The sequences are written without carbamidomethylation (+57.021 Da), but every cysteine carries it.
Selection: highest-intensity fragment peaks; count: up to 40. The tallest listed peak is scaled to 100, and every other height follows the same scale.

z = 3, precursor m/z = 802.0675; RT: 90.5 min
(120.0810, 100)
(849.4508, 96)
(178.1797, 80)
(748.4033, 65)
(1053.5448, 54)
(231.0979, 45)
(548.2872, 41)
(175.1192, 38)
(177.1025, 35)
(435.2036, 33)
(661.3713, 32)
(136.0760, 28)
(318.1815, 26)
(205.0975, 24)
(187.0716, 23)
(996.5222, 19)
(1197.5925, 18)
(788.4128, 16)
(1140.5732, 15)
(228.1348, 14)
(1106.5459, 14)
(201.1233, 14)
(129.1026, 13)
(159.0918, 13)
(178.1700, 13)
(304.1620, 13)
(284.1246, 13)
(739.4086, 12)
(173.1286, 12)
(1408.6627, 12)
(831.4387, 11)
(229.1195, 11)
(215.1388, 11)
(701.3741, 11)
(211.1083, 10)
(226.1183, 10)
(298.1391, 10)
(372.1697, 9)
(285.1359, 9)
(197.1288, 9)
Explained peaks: 175.1192 y1 +R, 304.1620 y2 +E, 435.2036 y3 +M, 548.2872 y4 +L, 661.3713 y5 +L, 748.4033 y6 +S, 849.4508 y7 +T, 996.5222 y8 +F, 1053.5448 y9 +G, 1140.5732 y10 +S, 1197.5925 y11 +G, 205.0975 b2 +GF, 318.1815 b3 +L, 701.3741 b6 +VFH, 788.4128 b7 +S, 1106.5459 b11, 1408.6627 b15, 831.4387 y7-H2O, 177.1025 a2, 173.1286 int SL-CO, 201.1233 int SL, 285.1359 int FH, 372.1697 int FHS, 120.0810 immonium F
Match: GFLVFHSFGGGTGSGFTSLLMER
Confidence in the match: 99%
Not ruled out: none
Formula: C110H162N28O31S | Bond coverage: 16 of 22 | Measured neutral mass: 2403.181 Da | Residues whose order the peaks leave open: G1-F2, V4-H6, F8-G11

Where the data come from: Proteins reduced (DTT), alkylated (iodoacetamide), trypsin digested twice, desalted on C18/HLB; intact glycopeptides enriched by Oasis MAX and/or ZIC-HILIC in different orders; some treated with exoglycosidases; LC-MS/MS on Orbitrap Fusion Lumos with stepped collision energy. Sample details: organism: Mus musculus; material: brain; treatment: sialidase. Protein digestion was performed with trypsin. The mass spectrometer used was Orbitrap Fusion Lumos, with HCD as the fragmentation method.